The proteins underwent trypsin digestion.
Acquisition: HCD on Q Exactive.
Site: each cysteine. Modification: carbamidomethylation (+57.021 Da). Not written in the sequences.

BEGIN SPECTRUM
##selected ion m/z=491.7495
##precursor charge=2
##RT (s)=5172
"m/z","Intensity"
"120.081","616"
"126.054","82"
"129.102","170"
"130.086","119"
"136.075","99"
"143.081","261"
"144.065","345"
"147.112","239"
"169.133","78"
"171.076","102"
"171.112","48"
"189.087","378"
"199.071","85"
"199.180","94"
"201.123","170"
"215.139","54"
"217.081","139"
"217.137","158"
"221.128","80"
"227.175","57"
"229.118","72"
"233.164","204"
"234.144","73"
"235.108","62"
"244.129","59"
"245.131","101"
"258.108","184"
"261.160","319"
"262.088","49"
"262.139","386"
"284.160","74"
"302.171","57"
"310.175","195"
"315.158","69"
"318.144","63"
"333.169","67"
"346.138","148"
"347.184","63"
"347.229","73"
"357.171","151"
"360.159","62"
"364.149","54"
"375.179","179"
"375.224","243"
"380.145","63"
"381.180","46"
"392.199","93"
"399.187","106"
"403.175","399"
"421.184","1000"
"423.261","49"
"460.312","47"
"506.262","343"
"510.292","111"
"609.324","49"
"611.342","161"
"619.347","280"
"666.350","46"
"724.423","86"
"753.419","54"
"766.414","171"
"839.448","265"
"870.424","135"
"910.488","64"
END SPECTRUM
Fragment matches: 147.112 y1 | 262.139 y2 | 375.224 y3 | 506.262 y4 | 619.347 y5 | 310.175 y5 2+ | 766.414 y6 | 217.081 b2 | 364.149 b3 | 129.102 y1-H2O | 130.086 y1-NH3 | 244.129 y2-H2O | 199.071 b2-H2O | 346.138 b3-H2O | 189.087 a2 | 360.159 internal MID | 392.199 internal FLM | 120.081 F immonium
Candidates, best first:
* DTFLMIDK (very strong, 99%)
Chemical formula: C44H71N9O14S
Calculated monoisotopic mass: 981.4841 Da
Matched intensity: 38%
Bonds covered: 6 of 7
Measured neutral mass: 981.484 Da
Stretches of unproven order: D1-T2